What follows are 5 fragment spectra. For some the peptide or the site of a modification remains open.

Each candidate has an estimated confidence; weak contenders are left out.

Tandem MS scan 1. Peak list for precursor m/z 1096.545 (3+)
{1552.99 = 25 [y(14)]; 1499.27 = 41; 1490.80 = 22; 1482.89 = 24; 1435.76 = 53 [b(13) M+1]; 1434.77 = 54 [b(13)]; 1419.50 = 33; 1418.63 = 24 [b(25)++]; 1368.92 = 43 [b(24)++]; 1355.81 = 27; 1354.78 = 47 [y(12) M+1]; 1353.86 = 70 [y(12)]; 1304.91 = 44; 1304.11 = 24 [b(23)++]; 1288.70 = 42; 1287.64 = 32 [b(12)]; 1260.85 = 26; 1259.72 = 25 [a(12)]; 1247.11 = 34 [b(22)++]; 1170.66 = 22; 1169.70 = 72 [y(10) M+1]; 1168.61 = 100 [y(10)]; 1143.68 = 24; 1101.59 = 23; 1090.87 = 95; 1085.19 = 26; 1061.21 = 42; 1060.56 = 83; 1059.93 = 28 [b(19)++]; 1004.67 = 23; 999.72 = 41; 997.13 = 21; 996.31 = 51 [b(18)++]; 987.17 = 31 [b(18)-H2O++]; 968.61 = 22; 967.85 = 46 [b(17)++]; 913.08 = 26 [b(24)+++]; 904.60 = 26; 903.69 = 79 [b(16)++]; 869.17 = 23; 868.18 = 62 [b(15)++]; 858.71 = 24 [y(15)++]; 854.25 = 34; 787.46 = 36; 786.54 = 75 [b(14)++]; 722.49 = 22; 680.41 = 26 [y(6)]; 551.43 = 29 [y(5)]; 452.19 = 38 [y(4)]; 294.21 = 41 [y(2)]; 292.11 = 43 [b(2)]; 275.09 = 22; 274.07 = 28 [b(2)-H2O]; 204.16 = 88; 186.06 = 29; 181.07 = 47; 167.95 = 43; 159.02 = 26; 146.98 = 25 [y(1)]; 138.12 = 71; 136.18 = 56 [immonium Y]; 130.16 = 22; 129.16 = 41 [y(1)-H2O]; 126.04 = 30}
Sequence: YQPEGGRDAISIFHYAKGQPYIDEVGTFK isolated at M+1
How sure: confident
Other contenders: n/a
Backbone bonds with an ion: 15 of 28 | Neutral mass: 3286.613 Da (M+1 peak)

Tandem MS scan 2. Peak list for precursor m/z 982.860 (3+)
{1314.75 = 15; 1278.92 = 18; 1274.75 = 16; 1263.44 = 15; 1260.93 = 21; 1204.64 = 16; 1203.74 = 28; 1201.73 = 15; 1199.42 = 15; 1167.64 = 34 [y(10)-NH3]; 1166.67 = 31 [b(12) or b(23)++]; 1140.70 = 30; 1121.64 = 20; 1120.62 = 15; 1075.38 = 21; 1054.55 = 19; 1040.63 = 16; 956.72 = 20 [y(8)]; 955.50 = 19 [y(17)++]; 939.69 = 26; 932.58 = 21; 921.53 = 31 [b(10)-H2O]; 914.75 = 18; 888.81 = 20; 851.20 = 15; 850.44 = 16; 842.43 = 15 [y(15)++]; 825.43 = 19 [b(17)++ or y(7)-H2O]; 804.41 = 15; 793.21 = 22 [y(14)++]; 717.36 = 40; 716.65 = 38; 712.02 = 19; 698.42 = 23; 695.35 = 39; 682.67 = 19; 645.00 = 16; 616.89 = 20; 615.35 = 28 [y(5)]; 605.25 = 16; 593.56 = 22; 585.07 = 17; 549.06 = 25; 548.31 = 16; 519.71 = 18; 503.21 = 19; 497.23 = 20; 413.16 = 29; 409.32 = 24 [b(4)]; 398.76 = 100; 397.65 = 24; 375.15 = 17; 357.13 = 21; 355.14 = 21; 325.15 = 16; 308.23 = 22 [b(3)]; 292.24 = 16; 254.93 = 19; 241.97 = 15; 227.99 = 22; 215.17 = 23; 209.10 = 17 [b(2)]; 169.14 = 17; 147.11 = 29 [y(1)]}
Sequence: AHVTLGCAADVQPVQ[Deamidated]TGLDLLDILQQVK
How sure: doubtful
Other contenders: AHVTLGCAADVQ[Deamidated]PVQTGLDLLDILQQVK [doubtful]; AHVTLGCAADVQPVQTGLDLLDILQQ[Deamidated]VK [doubtful]; AHVTLGCAADVQPVQTGLDLLDILQQVK isolated at M+1 [doubtful]
Neutral mass: 2945.558 Da

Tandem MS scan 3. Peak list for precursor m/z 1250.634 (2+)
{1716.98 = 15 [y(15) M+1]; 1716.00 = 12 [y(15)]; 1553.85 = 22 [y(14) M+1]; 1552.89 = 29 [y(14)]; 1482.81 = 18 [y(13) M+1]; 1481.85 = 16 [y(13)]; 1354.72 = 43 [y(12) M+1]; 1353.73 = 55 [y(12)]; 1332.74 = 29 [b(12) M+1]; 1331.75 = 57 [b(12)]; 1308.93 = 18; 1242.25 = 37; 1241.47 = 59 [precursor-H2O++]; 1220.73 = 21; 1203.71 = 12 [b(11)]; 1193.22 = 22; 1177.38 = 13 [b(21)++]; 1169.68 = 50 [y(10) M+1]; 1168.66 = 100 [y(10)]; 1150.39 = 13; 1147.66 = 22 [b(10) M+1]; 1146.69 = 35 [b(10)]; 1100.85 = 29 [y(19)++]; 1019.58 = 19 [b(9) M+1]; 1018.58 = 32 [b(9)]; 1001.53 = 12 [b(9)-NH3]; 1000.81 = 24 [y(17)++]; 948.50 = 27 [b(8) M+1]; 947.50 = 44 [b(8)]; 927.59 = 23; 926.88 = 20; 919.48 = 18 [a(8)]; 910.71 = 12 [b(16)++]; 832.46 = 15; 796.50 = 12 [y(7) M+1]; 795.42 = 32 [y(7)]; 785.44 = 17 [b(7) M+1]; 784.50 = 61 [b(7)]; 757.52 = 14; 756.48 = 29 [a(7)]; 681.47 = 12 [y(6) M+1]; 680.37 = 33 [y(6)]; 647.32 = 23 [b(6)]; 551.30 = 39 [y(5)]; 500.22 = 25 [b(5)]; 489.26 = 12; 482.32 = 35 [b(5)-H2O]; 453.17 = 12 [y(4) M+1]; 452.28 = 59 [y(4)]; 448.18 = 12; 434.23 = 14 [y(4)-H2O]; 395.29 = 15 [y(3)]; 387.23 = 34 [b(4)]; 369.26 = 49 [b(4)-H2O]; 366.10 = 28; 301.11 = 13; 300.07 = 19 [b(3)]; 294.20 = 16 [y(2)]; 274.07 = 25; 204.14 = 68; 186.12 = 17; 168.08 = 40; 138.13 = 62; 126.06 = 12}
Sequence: DAISIFHYAKGQPYIDEVGTFK isolated at M+1
How sure: confident
Other contenders: n/a
Backbone bonds with an ion: 17 of 21 | Neutral mass: 2499.253 Da (M+1 peak)

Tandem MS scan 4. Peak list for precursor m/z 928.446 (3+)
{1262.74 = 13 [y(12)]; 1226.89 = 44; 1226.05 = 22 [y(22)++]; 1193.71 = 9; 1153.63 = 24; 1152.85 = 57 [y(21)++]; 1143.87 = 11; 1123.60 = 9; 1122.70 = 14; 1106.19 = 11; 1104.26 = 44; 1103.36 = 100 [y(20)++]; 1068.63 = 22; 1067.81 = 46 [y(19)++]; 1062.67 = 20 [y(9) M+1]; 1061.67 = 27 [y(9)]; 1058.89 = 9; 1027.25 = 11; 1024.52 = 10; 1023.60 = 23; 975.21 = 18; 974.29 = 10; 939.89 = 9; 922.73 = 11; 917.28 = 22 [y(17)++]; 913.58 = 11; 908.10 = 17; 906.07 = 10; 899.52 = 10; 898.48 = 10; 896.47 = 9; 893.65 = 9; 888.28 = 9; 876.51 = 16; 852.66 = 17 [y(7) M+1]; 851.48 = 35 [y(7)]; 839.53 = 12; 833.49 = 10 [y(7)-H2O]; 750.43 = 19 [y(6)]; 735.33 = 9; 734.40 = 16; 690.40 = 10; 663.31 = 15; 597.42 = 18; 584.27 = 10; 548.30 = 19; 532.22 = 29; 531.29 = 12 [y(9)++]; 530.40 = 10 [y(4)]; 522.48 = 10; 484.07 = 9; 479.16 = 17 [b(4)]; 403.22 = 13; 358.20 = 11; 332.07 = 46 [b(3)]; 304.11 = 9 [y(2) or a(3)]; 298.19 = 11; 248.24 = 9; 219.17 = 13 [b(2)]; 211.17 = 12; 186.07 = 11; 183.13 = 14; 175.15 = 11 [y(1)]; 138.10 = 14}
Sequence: DCIFVAWDRPDSDGGSPITGYLIER isolated at M+1
How sure: confident
Other contenders: n/a
Backbone bonds with an ion: 12 of 24 | Neutral mass: 2782.316 Da (M+1 peak)

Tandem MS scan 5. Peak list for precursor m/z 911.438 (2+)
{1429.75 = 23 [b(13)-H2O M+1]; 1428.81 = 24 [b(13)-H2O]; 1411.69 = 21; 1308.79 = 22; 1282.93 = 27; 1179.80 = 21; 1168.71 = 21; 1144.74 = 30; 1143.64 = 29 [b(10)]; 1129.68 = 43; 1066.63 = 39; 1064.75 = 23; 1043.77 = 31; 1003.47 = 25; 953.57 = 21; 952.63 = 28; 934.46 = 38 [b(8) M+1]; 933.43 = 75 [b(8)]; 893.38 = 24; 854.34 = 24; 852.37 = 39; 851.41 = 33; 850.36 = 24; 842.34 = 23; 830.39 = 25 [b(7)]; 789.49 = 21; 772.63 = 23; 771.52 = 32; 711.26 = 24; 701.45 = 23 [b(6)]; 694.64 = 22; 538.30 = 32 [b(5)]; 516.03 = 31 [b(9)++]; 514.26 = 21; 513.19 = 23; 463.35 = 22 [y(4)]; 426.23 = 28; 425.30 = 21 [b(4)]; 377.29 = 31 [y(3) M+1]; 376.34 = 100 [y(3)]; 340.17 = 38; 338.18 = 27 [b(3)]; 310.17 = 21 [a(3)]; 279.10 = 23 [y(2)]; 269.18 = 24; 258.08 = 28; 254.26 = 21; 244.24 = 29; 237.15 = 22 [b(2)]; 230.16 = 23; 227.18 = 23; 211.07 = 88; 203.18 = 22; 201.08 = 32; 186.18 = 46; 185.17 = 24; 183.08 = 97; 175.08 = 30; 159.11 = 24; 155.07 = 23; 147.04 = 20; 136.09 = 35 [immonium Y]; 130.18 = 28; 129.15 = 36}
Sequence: VHTSLYECPIESSPLF
How sure: confident
Other contenders: n/a
Backbone bonds with an ion: 12 of 15 | Neutral mass: 1820.861 Da | Cleavage: one end was not made by the enzyme

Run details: The analysed material came from Mus musculus. The peptides come from proteins digested with trypsin. The mass spectrometer used was Orbitrap Fusion Lumos, with HCD as the fragmentation method. Fragment masses are of low resolution, good to about 0.5 m/z.